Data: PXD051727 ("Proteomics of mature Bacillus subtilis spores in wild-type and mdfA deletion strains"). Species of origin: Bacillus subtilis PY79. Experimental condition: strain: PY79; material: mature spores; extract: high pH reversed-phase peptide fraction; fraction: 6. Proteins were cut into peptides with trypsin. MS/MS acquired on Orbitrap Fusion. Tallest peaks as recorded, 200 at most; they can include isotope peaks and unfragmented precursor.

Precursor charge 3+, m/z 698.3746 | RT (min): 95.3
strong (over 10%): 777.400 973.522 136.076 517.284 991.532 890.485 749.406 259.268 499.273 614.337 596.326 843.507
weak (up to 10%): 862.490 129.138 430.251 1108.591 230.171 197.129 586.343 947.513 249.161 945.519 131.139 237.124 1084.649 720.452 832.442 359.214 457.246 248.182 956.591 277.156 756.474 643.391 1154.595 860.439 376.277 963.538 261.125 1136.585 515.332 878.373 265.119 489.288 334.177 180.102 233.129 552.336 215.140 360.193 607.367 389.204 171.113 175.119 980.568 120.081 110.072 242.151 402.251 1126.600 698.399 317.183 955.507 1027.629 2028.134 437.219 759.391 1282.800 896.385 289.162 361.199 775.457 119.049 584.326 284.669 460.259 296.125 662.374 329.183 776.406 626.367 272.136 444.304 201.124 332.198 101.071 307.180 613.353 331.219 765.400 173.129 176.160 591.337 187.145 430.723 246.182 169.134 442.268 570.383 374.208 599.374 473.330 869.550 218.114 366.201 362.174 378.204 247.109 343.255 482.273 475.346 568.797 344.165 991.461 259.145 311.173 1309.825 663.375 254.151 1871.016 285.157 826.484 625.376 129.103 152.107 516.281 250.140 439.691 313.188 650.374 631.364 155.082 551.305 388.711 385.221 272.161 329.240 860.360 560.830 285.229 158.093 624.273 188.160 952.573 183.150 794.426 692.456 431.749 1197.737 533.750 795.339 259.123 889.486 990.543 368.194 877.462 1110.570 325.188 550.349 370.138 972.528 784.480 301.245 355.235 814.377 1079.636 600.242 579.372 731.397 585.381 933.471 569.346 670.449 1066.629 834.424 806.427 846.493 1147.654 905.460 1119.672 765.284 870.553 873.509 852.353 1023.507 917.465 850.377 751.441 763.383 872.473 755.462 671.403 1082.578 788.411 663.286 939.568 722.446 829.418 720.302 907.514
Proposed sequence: IM(+15.99)TFDGGGTLGALSLQLLNR
Reliability: probable
Calculated monoisotopic mass: 2092.0987 Da
Error: +1.6 ppm
Fragment assignments: 101.071 is imm. Q, 120.081 is imm. F, 129.138 is reporter ion, 131.139 is reporter ion, 158.093 is y1-NH3, 175.119 is y1, 197.129 is b2-CH4SO, 233.129 is a2, 261.125 is b2, 272.136 is y2-NH3, 289.162 is y2, 334.177 is a3, 344.165 is b3-H2O, 362.174 is b3, 385.221 is y3-NH3, 402.251 is y3, 515.332 is y4, 599.374 is y11^2, 624.273 is b5, 626.367 is y5-NH3, 643.391 is y5, 663.286 is b6-H2O, 720.302 is b7-H2O, 756.474 is y6, 795.339 is b8, 826.484 is y7-NH3, 843.507 is y7, 878.373 is b9-H2O, 896.385 is b9, 939.568 is y8-NH3, 956.591 is y8, 991.461 is b10-H2O, 1027.629 is y9, 1084.649 is y10, 1197.737 is y11